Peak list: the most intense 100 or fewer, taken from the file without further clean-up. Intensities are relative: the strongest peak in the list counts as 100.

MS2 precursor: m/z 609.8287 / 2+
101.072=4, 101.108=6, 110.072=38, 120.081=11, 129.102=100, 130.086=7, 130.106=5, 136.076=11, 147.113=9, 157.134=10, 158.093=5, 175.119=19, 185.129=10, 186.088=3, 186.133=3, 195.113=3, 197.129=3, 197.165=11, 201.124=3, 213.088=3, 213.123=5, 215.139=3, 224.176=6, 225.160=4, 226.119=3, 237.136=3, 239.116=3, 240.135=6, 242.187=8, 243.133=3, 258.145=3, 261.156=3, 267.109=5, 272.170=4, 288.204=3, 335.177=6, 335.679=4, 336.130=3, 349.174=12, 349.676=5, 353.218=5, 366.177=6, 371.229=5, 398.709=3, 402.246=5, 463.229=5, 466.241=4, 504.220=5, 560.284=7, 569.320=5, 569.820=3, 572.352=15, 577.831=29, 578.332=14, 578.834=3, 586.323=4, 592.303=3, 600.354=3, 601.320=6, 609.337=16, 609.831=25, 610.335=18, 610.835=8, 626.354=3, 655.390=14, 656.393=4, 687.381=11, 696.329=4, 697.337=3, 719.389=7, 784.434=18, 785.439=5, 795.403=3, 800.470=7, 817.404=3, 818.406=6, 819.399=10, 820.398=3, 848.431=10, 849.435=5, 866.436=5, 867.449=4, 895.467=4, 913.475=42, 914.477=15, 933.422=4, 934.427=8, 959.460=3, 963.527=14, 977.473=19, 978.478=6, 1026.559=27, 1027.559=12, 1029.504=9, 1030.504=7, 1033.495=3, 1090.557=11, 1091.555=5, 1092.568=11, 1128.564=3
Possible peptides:
1) KLEEM[Oxidation]GLNLR	99%
PTMs: oxidation on M5; Theoretical neutral mass: 1217.6438 Da; Error: -0.8 ppm; Share of listed intensity explained: 44%; Bond coverage: 8 of 9; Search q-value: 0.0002; From protein: Rab11 family-interacting protein 1 (RAB11FIP1, Q6WKZ4); Position in protein: 790-799
Interpreted peaks: 101.108 is a1; 158.093 is y1-NH3; 175.119 is y1; 224.176 is b2-H2O; 225.160 is b2-NH3; 242.187 is b2; 288.204 is y2; 353.218 is b3-H2O; 371.229 is b3; 402.246 is y3; 572.352 is y5; 577.831 is precursor-CH4SO++; 578.332 is precursor-CH4SO++ isotope; 578.834 is precursor-CH4SO++ 2nd isotope; 601.320 is precursor-NH3++; 609.831 is precursor++; 610.335 is precursor++ isotope; 610.835 is precursor++ 2nd isotope; 655.390 is y6-CH4SO; 656.393 is y6-CH4SO isotope; 719.389 is y6; 784.434 is y7-CH4SO; 785.439 is y7-CH4SO isotope; 848.431 is y7; 849.435 is y7 isotope; 913.475 is y8-CH4SO; 914.477 is y8-CH4SO isotope; 959.460 is y8-H2O; 977.473 is y8; 978.478 is y8 isotope; 1026.559 is y9-CH4SO; 1027.559 is y9-CH4SO isotope; 1090.557 is y9; 1091.555 is y9 isotope

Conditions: The biological material was derived from Homo sapiens. Sample conditions: strain: VCaP; material: prostate cancer cell line. Digestion was done with trypsin. The peptide ions were fragmented by HCD; the mass spectrometer was Q Exactive Plus.